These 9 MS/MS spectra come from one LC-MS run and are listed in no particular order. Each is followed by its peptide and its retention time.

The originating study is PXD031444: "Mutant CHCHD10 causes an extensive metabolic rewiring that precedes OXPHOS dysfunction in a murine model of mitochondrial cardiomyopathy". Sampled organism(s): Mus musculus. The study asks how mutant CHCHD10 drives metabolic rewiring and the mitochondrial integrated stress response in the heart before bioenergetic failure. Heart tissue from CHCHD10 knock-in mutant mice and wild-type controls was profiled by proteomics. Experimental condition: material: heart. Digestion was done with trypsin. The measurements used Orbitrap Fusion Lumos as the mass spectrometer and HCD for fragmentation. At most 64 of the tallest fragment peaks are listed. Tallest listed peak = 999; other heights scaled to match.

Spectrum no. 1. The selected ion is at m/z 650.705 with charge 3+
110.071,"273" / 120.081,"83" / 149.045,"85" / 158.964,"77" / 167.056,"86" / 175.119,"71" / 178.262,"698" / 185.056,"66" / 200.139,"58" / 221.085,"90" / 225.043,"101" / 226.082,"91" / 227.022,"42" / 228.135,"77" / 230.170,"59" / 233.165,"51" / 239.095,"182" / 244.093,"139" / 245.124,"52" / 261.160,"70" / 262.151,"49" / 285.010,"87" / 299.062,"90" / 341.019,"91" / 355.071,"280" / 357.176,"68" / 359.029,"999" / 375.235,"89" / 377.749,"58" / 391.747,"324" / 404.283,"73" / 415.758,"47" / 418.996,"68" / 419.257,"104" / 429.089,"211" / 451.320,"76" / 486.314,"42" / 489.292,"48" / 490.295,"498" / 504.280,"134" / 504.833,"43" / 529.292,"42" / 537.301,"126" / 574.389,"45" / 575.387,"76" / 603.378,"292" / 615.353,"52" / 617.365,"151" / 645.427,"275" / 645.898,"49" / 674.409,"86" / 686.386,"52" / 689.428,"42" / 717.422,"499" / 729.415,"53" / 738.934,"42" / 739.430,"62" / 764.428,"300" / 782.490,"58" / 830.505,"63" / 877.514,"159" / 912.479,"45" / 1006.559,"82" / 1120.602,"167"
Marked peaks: 120.081 -> imm F | 175.119 -> y(1) | 245.124 -> y(2)-NH3 | 262.151 -> y(2) | 357.176 -> int. INE | 375.235 -> y(3) | 419.257 -> b(1) | 490.295 -> b(2) | 504.280 -> y(4) | 575.387 -> a(3) | 603.378 -> b(3) | 617.365 -> y(5) | 689.428 -> a(4) | 717.422 -> b(4) | 764.428 -> y(6) | 830.505 -> b(5) | 877.514 -> y(7) | 1006.559 -> y(8) | 1120.602 -> y(9)
Top hit: (tmtpro)-NAININELFIEISR
How sure: 0.99
tR = 108.2 min

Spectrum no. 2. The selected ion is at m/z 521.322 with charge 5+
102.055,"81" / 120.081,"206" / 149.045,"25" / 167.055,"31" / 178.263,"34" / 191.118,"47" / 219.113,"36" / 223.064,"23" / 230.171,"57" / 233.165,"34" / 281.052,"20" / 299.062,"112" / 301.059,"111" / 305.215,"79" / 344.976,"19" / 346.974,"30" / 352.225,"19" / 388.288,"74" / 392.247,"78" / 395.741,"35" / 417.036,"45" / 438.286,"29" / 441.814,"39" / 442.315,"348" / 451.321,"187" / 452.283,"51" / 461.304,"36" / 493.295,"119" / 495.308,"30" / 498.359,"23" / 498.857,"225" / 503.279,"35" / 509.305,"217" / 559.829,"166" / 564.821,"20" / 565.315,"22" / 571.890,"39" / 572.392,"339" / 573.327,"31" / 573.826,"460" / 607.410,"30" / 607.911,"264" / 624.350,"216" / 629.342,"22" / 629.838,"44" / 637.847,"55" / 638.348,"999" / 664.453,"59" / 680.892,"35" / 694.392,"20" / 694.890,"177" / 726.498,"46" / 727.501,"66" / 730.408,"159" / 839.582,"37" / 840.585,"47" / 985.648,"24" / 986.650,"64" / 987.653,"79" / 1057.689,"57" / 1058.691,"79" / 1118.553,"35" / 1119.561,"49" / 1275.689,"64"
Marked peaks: 102.055 -> imm E | 120.081 -> imm F | 191.118 -> int. AF-CO | 219.113 -> int. AF | 305.215 -> intact tag | 352.225 -> b(3)^2 | 395.741 -> b(4)^2 | 442.315 -> y(2)^2 | 451.321 -> y(1) | 452.283 -> b(5)^2 | 498.857 -> y(3)^2 | 509.305 -> b(6)^2 | 564.821 -> b(7)-H2O^2 | 565.315 -> b(7)-NH3^2 | 572.392 -> y(4)^2 | 573.826 -> b(7)^2 | 607.911 -> y(5)^2 | 629.342 -> b(8)-H2O^2 | 629.838 -> b(8)-NH3^2 | 638.348 -> b(8)^2 | 664.453 -> y(6)^2 | 694.890 -> b(9)^2 | 730.408 -> b(10)^2 | 1275.689 -> b(8)
Top hit: (tmtpro)-RIESLNEEIAFLK(tmtpro)K(tmtpro)
How sure: 0.99
tR = 74.9 min

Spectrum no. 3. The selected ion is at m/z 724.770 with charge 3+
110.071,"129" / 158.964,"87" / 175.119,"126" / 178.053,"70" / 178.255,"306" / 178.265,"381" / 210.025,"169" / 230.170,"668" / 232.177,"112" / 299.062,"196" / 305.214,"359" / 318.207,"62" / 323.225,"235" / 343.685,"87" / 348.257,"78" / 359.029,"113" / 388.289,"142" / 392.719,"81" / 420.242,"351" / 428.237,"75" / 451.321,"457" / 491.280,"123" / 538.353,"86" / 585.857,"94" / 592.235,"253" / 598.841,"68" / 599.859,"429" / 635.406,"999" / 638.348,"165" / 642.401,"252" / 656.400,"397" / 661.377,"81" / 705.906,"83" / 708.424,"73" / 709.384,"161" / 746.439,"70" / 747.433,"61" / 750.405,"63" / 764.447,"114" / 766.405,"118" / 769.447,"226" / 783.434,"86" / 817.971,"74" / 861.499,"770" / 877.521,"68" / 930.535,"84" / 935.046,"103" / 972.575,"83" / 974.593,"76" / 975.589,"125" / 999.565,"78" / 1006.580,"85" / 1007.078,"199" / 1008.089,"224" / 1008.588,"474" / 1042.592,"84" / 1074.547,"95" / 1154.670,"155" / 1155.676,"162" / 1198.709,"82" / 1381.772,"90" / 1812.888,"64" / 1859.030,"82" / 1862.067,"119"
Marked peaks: 305.214 -> intact tag | 318.207 -> y(3)^2 | 420.242 -> b(1) | 451.321 -> y(1) | 491.280 -> b(2) | 538.353 -> y(2) | 599.859 -> b(6)^2 | 635.406 -> y(3) | 638.348 -> b(3) | 656.400 -> b(7)^2 | 709.384 -> b(4) | 746.439 -> y(4)-H2O | 764.447 -> y(4) | 766.405 -> b(5) | 769.447 -> b(9)^2 | 817.971 -> b(10)^2 | 861.499 -> y(5) | 974.593 -> y(6) | 1198.709 -> b(6)
Top hit: (tmtpro)-DAFAGK(tmtpro)LPEPSK(tmtpro)
How sure: 0.99
tR = 56.7 min

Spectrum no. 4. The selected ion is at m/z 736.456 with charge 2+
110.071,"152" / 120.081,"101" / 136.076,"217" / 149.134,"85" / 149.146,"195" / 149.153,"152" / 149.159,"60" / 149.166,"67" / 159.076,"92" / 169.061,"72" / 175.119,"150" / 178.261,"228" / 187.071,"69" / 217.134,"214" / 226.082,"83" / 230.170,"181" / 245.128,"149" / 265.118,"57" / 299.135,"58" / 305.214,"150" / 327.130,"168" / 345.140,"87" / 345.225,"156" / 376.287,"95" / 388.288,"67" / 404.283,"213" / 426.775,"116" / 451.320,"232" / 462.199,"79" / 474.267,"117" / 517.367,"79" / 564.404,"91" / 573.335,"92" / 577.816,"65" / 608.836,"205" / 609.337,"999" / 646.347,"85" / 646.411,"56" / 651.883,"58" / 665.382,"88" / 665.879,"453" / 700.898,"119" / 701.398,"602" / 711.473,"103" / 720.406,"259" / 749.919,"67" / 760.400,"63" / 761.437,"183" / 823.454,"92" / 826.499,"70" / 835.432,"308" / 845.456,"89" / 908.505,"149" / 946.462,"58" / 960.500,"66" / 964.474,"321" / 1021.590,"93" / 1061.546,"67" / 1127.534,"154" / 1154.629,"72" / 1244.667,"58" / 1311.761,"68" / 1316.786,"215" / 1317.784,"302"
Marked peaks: 120.081 -> imm F | 305.214 -> intact tag | 376.287 -> a(1) | 404.283 -> b(1) | 451.320 -> y(1) | 517.367 -> b(2) | 564.404 -> y(2) | 646.411 -> b(3) | 711.473 -> y(3) | 761.437 -> b(4) | 826.499 -> y(4) | 908.505 -> b(5) | 1021.590 -> b(6)
Top hit: (tmtpro)-VLEDFLK(tmtpro)
How sure: 0.99
tR = 89.5 min

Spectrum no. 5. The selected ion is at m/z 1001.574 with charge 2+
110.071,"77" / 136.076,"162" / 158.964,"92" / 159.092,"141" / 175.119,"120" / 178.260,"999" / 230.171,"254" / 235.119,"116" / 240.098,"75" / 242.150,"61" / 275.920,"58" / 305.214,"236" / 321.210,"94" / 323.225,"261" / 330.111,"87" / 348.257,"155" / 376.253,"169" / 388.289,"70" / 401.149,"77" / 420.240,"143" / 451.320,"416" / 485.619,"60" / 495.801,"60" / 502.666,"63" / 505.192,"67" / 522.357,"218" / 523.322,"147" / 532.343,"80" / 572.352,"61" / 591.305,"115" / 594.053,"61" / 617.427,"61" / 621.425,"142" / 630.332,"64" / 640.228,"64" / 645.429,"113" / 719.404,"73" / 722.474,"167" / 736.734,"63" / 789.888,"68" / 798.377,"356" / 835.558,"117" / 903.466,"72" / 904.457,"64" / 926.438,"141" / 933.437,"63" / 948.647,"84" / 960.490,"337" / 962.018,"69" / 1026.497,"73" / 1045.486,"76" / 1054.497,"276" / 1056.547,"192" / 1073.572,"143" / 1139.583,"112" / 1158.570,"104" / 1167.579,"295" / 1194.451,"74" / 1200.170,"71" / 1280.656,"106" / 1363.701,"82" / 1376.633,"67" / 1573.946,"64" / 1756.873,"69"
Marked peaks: 305.214 -> intact tag | 348.257 -> a(1) | 376.253 -> b(1) | 451.320 -> y(1) | 522.357 -> y(2) | 523.322 -> b(2) | 621.425 -> y(3) | 722.474 -> y(4) | 798.377 -> b(4) | 835.558 -> y(5) | 926.438 -> b(5) | 948.647 -> y(6) | 1026.497 -> a(6) | 1054.497 -> b(6) | 1139.583 -> a(7) | 1167.579 -> b(7) | 1280.656 -> b(8) | 1363.701 -> b(9)-H2O
Top hit: (tmtpro)-AFC(cam)DQQLLTVAK(tmtpro)
How sure: 0.99
tR = 71.8 min

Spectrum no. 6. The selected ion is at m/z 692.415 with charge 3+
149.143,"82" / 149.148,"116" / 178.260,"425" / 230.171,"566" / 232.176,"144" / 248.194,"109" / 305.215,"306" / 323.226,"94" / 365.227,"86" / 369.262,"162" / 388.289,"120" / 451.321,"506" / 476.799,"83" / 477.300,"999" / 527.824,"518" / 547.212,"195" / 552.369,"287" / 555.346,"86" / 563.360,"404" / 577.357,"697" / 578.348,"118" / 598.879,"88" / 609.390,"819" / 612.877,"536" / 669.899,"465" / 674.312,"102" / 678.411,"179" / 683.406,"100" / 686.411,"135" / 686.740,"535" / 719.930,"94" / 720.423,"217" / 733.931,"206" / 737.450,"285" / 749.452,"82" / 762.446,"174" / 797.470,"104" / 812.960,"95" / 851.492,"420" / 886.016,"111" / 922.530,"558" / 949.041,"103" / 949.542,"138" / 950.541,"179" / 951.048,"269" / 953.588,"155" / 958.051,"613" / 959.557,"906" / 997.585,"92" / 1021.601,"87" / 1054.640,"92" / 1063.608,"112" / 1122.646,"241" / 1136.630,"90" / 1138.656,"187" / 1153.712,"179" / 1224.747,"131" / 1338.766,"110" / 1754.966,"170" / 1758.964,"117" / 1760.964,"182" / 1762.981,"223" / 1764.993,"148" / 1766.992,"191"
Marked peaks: 305.215 -> intact tag | 369.262 -> b(1)^2 | 451.321 -> y(1) | 477.300 -> b(3)^2 | 527.824 -> b(4)^2 | 552.369 -> y(2) | 577.357 -> b(5)^2 | 609.390 -> y(3) | 612.877 -> b(6)^2 | 669.899 -> b(7)^2 | 686.411 -> precursor-H2O^3 | 686.740 -> precursor-NH3^3 | 720.423 -> y(4)-NH3 | 733.931 -> b(8)^2 | 737.450 -> y(4) | 762.446 -> b(9)^2 | 812.960 -> b(10)^2 | 851.492 -> y(5) | 922.530 -> y(6) | 953.588 -> b(3) | 1021.601 -> y(7) | 1054.640 -> b(4) | 1122.646 -> y(8) | 1153.712 -> b(5) | 1224.747 -> b(6)
Top hit: (tmtpro)-K(tmtpro)TDTVANQGTK(tmtpro)
How sure: 0.99
tR = 22.4 min

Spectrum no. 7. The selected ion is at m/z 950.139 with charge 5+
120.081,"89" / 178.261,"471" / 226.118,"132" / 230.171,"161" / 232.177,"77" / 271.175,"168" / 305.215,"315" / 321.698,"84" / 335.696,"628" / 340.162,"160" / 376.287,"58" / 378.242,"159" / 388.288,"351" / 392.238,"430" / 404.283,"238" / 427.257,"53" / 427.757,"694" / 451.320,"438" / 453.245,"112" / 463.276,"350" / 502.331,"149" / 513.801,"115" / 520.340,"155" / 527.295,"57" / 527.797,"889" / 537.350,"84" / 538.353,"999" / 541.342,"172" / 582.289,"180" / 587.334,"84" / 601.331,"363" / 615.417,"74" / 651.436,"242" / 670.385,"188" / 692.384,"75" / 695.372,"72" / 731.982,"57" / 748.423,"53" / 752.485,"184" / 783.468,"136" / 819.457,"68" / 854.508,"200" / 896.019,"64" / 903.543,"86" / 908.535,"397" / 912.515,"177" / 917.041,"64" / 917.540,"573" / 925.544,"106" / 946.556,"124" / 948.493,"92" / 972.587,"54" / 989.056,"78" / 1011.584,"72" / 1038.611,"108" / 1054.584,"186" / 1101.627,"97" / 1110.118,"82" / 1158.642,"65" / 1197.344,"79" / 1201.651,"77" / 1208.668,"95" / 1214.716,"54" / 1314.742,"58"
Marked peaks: 120.081 -> imm F | 226.118 -> int. PQ | 271.175 -> b(2)^2 | 305.215 -> intact tag | 335.696 -> b(3)^2 | 340.162 -> int. PQN | 376.287 -> a(1) | 392.238 -> b(4)^2 | 404.283 -> b(1) | 427.757 -> b(5)^2 | 451.320 -> y(1) | 453.245 -> int. PQNL | 463.276 -> b(6)^2 | 520.340 -> y(2)-H2O | 527.797 -> b(7)^2 | 538.353 -> y(2) | 541.342 -> b(2) | 582.289 -> int. PQNLE | 601.331 -> b(8)^2 | 651.436 -> y(3) | 670.385 -> b(3) | 692.384 -> b(10)-H2O^2 | 695.372 -> int. PQNLEI | 752.485 -> y(4) | 783.468 -> b(4) | 854.508 -> b(5) | 896.019 -> y(10)^2 | 908.535 -> b(11)-H2O^2 | 912.515 -> y(5) | 917.540 -> b(11)^2 | 925.544 -> b(6) | 989.056 -> y(12)^2 | 1011.584 -> y(6) | 1054.584 -> b(7) | 1110.118 -> y(14)^2 | 1158.642 -> y(7) | 1201.651 -> b(8) | 1314.742 -> b(9)
Top hit: (tmtpro)-VHELAAEFISK(tmtpro)PQNLEILEGEK(tmtpro)AEFVC(cam)TISK(tmtpro)
How sure: 0.99
tR = 107.0 min

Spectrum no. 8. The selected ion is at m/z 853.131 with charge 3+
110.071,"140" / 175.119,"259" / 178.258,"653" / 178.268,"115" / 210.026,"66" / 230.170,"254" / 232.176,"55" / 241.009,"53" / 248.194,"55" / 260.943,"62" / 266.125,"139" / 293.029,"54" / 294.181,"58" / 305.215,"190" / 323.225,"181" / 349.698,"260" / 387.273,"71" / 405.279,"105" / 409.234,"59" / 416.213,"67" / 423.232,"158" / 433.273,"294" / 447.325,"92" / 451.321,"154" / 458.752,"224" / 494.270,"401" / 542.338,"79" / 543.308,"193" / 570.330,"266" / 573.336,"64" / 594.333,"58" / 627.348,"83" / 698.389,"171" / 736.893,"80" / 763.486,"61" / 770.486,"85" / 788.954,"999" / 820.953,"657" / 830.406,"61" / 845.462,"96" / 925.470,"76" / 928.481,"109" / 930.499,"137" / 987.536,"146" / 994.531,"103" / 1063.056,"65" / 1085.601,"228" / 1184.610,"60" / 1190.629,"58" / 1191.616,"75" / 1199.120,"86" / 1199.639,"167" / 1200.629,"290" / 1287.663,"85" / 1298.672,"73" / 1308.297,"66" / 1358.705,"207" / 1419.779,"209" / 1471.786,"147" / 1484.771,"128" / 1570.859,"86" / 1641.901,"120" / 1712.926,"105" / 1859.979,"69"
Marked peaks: 110.071 -> imm H | 175.119 -> y(1) | 266.125 -> int. HQ | 305.215 -> intact tag | 349.698 -> b(3)^2 | 405.279 -> a(1) | 423.232 -> b(4)^2 | 433.273 -> b(1) | 458.752 -> b(5)^2 | 494.270 -> b(6)^2 | 542.338 -> a(2) | 543.308 -> y(5)^2 | 570.330 -> b(2) | 627.348 -> b(9)-NH3^2 | 698.389 -> b(3) | 736.893 -> b(11)^2 | 770.486 -> y(3) | 845.462 -> b(4) | 930.499 -> y(13)^2 | 987.536 -> b(6) | 994.531 -> y(14)^2 | 1063.056 -> y(15)^2 | 1085.601 -> y(5) | 1200.629 -> y(6) | 1287.663 -> y(7) | 1358.705 -> y(8) | 1471.786 -> y(9) | 1570.859 -> y(10) | 1641.901 -> y(11) | 1712.926 -> y(12) | 1859.979 -> y(13)
Top hit: (tmtpro)-QHQFAAVLASDWEYK(tmtpro)R
How sure: 0.99
tR = 64.7 min

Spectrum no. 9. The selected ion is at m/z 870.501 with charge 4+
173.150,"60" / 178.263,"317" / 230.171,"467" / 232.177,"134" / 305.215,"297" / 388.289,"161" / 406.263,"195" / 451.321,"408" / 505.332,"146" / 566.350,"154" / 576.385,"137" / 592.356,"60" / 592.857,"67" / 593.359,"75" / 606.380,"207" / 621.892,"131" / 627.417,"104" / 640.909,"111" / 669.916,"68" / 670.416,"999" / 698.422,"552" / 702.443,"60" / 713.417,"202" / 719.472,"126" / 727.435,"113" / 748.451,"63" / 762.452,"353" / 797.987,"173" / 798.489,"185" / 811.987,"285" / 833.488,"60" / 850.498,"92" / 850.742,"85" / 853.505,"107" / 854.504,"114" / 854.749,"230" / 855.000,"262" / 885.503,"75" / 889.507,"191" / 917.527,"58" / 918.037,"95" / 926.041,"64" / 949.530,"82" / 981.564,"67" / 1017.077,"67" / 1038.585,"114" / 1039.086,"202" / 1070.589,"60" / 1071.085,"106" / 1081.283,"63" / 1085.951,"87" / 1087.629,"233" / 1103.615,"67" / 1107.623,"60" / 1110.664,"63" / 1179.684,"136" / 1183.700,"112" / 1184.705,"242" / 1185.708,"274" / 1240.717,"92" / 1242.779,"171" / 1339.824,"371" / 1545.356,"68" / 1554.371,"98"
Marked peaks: 305.215 -> intact tag | 406.263 -> b(1) | 451.321 -> y(1) | 505.332 -> b(2) | 566.350 -> y(2) | 576.385 -> b(5)^2 | 606.380 -> b(3) | 621.892 -> y(5)^2 | 627.417 -> int. PPK(tmtpro) | 640.909 -> b(6)^2 | 670.416 -> y(6)^2 | 698.422 -> b(7)^2 | 713.417 -> y(3) | 719.472 -> b(4) | 727.435 -> y(7)^2 | 762.452 -> b(8)^2 | 811.987 -> b(9)^2 | 854.504 -> precursor-CH4SO^4 | 854.749 -> precursor-CH4SO^4 isotope | 855.000 -> precursor-CH4SO^4 2nd isotope | 885.503 -> b(10)^2 | 889.507 -> int. PPK(tmtpro)FD | 949.530 -> b(11)^2 | 1070.589 -> b(13)^2 | 1071.085 -> b(13)^2 isotope | 1242.779 -> y(5) | 1339.824 -> y(6)
Top hit: (tmtpro)-TVTIK(tmtpro)EDQVM(ox)QQNPPK(tmtpro)FDK(tmtpro)
How sure: 0.99
tR = 51.6 min